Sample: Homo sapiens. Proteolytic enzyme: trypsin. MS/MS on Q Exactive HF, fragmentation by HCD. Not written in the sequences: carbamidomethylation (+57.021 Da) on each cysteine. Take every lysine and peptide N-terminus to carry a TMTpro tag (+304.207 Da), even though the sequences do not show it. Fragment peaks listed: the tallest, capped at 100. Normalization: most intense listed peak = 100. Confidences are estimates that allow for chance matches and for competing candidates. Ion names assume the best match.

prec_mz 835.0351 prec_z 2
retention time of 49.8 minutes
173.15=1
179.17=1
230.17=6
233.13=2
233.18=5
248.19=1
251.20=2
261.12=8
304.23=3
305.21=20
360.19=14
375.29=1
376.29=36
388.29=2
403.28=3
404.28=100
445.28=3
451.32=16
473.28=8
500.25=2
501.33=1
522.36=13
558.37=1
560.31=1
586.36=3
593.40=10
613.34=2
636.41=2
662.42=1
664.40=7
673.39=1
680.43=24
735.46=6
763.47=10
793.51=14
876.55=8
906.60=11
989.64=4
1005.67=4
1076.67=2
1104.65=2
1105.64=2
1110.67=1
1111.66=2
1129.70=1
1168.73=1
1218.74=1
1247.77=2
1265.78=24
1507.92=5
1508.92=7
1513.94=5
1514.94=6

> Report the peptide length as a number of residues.
The peptide is 10 residues long.

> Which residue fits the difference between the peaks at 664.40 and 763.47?
gap=99.07; residue=valine (V); residue mass=99.07

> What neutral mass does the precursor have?
A neutral mass of 1668.056 Da follows from (m/z − 1.00728) × 2.

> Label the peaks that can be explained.
  451.32 y1+ +K
  522.36 y2+ +A
  593.40 y3+ +A
  680.43 y4+ +S
  793.51 y5+ +I
  906.60 y6+ +I
  1005.67 y7+ +V
  1168.73 y8+ +Y
  1265.78 y9+ +P
  404.28 b1+ +V
  501.33 b2+ +P
  664.40 b3+ +Y
  763.47 b4+ +V
  876.55 b5+ +I
  989.64 b6+ +I
  1076.67 b7+ +S
  1218.74 b9+ +AA
  662.42 y4-H2O+
  1247.77 y9-H2O+
  1129.70 b8-H2O+
  376.29 a1+
  636.41 a3+
  233.13 internal PY-CO
  261.12 internal PY
  360.19 internal PYV
  473.28 internal PYVI
  586.36 internal PYVII
  673.39 internal PYVIIS
  305.21 intact tag

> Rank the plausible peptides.
VPYVIISAAK, 0.99

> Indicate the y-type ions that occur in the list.
y1, y2, y3, y4, y5, y6, y7, y8 and y9.

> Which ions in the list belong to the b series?
b1, b2, b3, b4, b5, b6, b7 and b9.

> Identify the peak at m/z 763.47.
m/z 763.47 corresponds to b4+, i.e. the first 4 residues (VPYV), charge 1+.